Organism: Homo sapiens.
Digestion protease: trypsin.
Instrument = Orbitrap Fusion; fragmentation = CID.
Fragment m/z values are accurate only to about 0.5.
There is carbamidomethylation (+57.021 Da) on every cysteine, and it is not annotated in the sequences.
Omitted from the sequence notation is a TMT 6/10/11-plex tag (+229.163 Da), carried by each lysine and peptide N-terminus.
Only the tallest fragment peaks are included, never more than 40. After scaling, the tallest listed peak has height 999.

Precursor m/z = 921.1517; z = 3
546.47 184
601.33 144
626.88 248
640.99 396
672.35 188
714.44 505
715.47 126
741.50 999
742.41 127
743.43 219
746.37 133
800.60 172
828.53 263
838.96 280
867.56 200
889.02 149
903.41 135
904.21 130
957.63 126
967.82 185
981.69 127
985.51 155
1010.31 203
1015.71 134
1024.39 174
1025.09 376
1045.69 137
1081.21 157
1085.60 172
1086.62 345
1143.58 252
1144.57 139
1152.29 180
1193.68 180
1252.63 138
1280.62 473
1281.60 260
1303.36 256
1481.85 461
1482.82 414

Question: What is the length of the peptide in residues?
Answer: Residue count: 28.

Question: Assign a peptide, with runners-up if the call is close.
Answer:
1. ASAAAAAGGGATGHPGGGQGAENPAGLK, 0.99

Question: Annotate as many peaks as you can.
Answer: 546.47 is y3 | 714.44 is y5 | 828.53 is y6 | 957.63 is y7 | 1085.60 is y9 | 1481.85 is y14 | 741.50 is y14++ | 889.02 is y17++ | 981.69 is y20++ | 1010.31 is y21++ | 1045.69 is y22++ | 1081.21 is y23++ | 1152.29 is y25++ | 601.33 is b5 | 672.35 is b6 | 743.43 is b7 | 800.60 is b8 | 985.51 is b11 | 1086.62 is b12 | 1143.58 is b13 | 1280.62 is b14 | 640.99 is b14++ | 746.37 is b17++ | 867.56 is b20++ | 903.41 is b21++ | 967.82 is b22++ | 1024.39 is b23++ | 1193.68 is b27++ | 1015.71 is b23-H2O++ | 1252.63 is y11-H2O or a14 | 715.47 is y5 iso1 | 1144.57 is b13 iso1 | 1281.60 is b14 iso1 | 1482.82 is y14 iso1

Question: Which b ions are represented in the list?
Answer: b5, b6, b7, b8, b11, b12, b13, b14, b17, b20, b21, b22, b23 and b27.